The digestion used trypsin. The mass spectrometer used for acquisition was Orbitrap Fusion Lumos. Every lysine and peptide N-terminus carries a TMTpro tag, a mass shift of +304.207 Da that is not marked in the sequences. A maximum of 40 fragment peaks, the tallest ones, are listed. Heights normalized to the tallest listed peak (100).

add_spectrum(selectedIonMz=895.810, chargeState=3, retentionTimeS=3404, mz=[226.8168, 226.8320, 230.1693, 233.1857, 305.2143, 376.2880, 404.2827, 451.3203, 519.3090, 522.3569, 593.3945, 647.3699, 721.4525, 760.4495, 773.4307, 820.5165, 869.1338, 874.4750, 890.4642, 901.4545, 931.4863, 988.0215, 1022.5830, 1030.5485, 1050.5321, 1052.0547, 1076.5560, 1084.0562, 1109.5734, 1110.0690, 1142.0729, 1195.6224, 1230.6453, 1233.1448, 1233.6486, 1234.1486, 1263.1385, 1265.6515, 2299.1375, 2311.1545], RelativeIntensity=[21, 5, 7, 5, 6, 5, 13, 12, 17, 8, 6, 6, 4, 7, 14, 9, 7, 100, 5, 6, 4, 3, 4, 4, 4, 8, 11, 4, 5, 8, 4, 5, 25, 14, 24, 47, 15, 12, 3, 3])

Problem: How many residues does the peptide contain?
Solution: Peptide length = 19 residues.

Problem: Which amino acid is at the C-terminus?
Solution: Lysine, symbol K.

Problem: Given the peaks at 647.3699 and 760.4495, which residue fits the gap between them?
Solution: The spacing comes out at 113.0796. That corresponds to leucine or isoleucine (L/I), residue mass 113.0841.

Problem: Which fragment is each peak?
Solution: 305.2143 whole tag | 376.2880 a1 | 404.2827 b1 | 451.3203 y1 | 519.3090 b2 | 522.3569 y2 | 593.3945 y3 | 647.3699 b3 | 721.4525 y4 | 760.4495 b4 | 820.5165 y5 | 874.4750 prec-CH4SO^3 | 1022.5830 y7 | 1052.0547 y17-CH4SO^2 | 1076.5560 b7 | 1084.0562 y17^2

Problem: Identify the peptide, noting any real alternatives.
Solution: VDQLSNDVNAM[Oxidation]RSDVQAAK (prob. 99%)

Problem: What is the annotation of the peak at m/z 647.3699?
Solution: What appears at m/z 647.3699 is b3, namely the first 3 residues (VDQ), charge 1+.

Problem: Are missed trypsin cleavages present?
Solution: Cleavage did not occur after R12; the total is 1.

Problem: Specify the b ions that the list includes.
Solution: b1, b2, b3, b4 and b7.

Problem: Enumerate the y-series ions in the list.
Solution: y1, y2, y3, y4, y5, y7 and y17.